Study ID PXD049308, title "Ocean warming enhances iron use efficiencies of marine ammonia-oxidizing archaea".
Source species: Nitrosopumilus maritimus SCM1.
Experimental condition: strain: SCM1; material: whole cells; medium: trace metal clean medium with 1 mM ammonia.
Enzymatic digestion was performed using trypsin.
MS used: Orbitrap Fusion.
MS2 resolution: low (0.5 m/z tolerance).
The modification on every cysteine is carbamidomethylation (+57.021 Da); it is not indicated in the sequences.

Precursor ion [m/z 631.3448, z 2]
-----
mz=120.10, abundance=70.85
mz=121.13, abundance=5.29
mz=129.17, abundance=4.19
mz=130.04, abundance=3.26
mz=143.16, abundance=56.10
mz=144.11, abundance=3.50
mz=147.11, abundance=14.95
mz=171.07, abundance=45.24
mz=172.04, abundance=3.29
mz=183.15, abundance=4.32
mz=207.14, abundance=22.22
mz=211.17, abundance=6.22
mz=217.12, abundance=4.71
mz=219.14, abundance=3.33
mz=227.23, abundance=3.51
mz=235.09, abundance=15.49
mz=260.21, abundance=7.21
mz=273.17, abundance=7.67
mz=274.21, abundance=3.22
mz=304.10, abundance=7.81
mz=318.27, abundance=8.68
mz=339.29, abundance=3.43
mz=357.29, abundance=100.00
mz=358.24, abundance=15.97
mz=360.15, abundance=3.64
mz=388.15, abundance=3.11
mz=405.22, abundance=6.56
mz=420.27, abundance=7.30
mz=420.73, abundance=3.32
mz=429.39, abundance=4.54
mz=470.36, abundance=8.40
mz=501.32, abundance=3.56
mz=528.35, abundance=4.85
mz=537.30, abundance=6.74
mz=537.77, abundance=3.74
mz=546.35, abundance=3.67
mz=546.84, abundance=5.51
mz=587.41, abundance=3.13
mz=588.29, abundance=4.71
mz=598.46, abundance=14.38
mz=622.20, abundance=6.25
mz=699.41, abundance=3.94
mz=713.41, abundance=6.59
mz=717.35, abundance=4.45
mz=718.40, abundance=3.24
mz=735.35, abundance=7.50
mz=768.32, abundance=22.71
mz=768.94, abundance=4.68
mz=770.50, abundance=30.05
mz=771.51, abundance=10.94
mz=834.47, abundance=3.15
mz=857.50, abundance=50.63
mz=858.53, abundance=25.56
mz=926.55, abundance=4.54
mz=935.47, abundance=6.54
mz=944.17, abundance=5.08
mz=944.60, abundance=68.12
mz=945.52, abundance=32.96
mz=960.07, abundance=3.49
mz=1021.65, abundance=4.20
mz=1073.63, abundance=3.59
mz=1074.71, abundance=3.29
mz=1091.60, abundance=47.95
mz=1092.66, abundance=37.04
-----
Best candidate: AVFSSGDQIPLK
Certainty: high
Modified residues: none
Calculated mass: 1260.6714 Da
Precursor error: +2.9 ppm
Cleavages seen: 10 of 11
Source protein: Late embryogenesis abundant protein LEA-2 subgroup domain-containing protein (Nmar_1735, A9A2V4)
Residues: 104-115
Measured neutral mass: 1260.675 Da
Fragment matches: [(357.29, "y3"), (120.10, "imm(F)"), (944.60, "y9"), (143.16, "a2"), (857.50, "y8"), (1091.60, "y10"), (171.07, "b2"), (1092.66, "y10 13C"), (945.52, "y9 13C"), (770.50, "y7"), (858.53, "y8 13C"), (358.24, "y3 13C"), (147.11, "y1"), (598.46, "y5"), (771.51, "y7 13C"), (318.27, "b3"), (470.36, "y4"), (260.21, "y2"), (713.41, "y6"), (405.22, "b4"), (926.55, "y9-18"), (429.39, "y8(2+)"), (129.17, "y1-18"), (546.35, "y10(2+)"), (1073.63, "y10-18"), (339.29, "y3-18")]